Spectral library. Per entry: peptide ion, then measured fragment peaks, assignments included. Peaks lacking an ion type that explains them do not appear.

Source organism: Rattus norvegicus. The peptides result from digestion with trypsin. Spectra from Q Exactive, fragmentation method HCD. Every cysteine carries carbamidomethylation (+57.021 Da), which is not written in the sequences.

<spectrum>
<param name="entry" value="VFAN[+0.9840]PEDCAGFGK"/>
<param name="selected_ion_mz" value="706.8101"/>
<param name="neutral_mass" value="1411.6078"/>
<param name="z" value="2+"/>
<peak_list>
<ion Mz="147.1128" relInt="12" label="y1"/>
<ion Mz="191.1171" relInt="8" label="internal FA-CO"/>
<ion Mz="204.1346" relInt="13" label="y2"/>
<ion Mz="219.1138" relInt="11" label="internal FA"/>
<ion Mz="219.1493" relInt="98" label="a2"/>
<ion Mz="227.1017" relInt="5" label="internal PE"/>
<ion Mz="247.1443" relInt="64" label="b2"/>
<ion Mz="318.1799" relInt="14" label="b3"/>
<ion Mz="334.1400" relInt="16" label="internal FAN[+0.9840]"/>
<ion Mz="342.1282" relInt="7" label="internal N[+0.9840]PE"/>
<ion Mz="351.2019" relInt="5" label="y3"/>
<ion Mz="408.2243" relInt="10" label="y4"/>
<ion Mz="433.2058" relInt="7" label="b4"/>
<ion Mz="479.2609" relInt="12" label="y5"/>
<ion Mz="490.7091" relInt="18" label="y9++"/>
<ion Mz="639.2891" relInt="15" label="y6"/>
<ion Mz="754.3133" relInt="14" label="y7"/>
<ion Mz="883.3484" relInt="9" label="y8"/>
<ion Mz="980.4132" relInt="100" label="y9"/>
<ion Mz="1095.4392" relInt="17" label="y10"/>
<ion Mz="1166.4773" relInt="33" label="y11"/>
<ion Mz="1313.5350" relInt="4" label="y12"/>
</peak_list>
</spectrum>
Estimated confidence: firm, 99%

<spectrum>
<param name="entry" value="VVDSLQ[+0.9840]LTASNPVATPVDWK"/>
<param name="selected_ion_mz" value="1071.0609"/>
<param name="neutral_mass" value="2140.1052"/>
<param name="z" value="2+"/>
<peak_list>
<ion Mz="147.1128" relInt="16" label="y1"/>
<ion Mz="171.1494" relInt="9" label="a2"/>
<ion Mz="197.1289" relInt="11" label="internal PV"/>
<ion Mz="199.1456" relInt="9" label="b2"/>
<ion Mz="201.1236" relInt="11" label="internal SL"/>
<ion Mz="215.1389" relInt="8" label="internal LT"/>
<ion Mz="243.1347" relInt="7" label="internal LQ[+0.9840]"/>
<ion Mz="312.1562" relInt="20" label="internal PVD"/>
<ion Mz="314.1721" relInt="11" label="b3"/>
<ion Mz="333.1925" relInt="29" label="y2"/>
<ion Mz="383.1947" relInt="8" label="b4-H2O"/>
<ion Mz="401.2029" relInt="13" label="b4"/>
<ion Mz="415.2183" relInt="12" label="internal VDSL"/>
<ion Mz="445.1899" relInt="13" label="internal DSLQ[+0.9840]"/>
<ion Mz="448.2186" relInt="23" label="y3"/>
<ion Mz="496.2679" relInt="11" label="b5-H2O"/>
<ion Mz="643.3293" relInt="21" label="b6"/>
<ion Mz="644.3390" relInt="100" label="y5"/>
<ion Mz="745.3870" relInt="26" label="y6"/>
<ion Mz="756.4153" relInt="8" label="b7"/>
<ion Mz="816.4185" relInt="23" label="y7"/>
<ion Mz="839.4547" relInt="11" label="b8-H2O"/>
<ion Mz="910.4869" relInt="15" label="b9-H2O"/>
<ion Mz="994.5305" relInt="9" label="y9-H2O"/>
<ion Mz="1012.5395" relInt="58" label="y9"/>
<ion Mz="1126.5753" relInt="14" label="y10"/>
<ion Mz="1195.6094" relInt="8" label="y11-H2O"/>
<ion Mz="1213.6262" relInt="34" label="y11"/>
<ion Mz="1284.6542" relInt="35" label="y12"/>
<ion Mz="1367.6814" relInt="7" label="y13-H2O"/>
<ion Mz="1385.7039" relInt="35" label="y13"/>
<ion Mz="1498.7810" relInt="8" label="y14"/>
<ion Mz="1627.8110" relInt="15" label="y15"/>
</peak_list>
</spectrum>
Estimated confidence: firm, 99%